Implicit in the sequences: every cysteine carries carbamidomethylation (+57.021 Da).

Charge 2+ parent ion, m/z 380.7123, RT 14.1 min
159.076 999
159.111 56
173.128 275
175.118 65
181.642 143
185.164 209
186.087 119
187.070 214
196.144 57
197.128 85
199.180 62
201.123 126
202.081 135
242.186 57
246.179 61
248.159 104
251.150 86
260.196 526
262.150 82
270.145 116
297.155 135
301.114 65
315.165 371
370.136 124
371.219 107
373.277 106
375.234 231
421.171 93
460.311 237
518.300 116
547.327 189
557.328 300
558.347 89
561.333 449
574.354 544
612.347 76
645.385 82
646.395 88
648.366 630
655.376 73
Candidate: DANSIIK
Estimated confidence: near certain, 99%
Competing matches: none in contention
Modifications: none; Elemental formula: C32H57N9O12; Cleavages seen: 5 of 6; Stretches of unproven order: I6-K7
What each peak is:
260.196	y2
373.277	y3
460.311	y4
574.354	y5
645.385	y6
187.070	b2
301.114	b3
242.186	y2-H2O
557.328	y5-NH3
370.136	b4-H2O
159.076	a2
173.128	SI-CO internal
186.087	AN internal
201.123	SI internal
202.081	NS internal
297.155	NSI-H2O internal
315.165	NSI internal

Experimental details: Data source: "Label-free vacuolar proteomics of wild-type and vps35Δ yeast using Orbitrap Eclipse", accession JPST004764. The sample derives from Saccharomyces cerevisiae. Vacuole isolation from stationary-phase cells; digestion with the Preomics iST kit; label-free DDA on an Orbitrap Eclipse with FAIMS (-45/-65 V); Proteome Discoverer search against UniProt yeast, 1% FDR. Conditions of this sample: strain: BY4741; material: isolated vacuoles; genotype: vps35 deletion; time: stationary phase. Protein cleavage by trypsin. Instrument = Orbitrap Eclipse; fragmentation = HCD.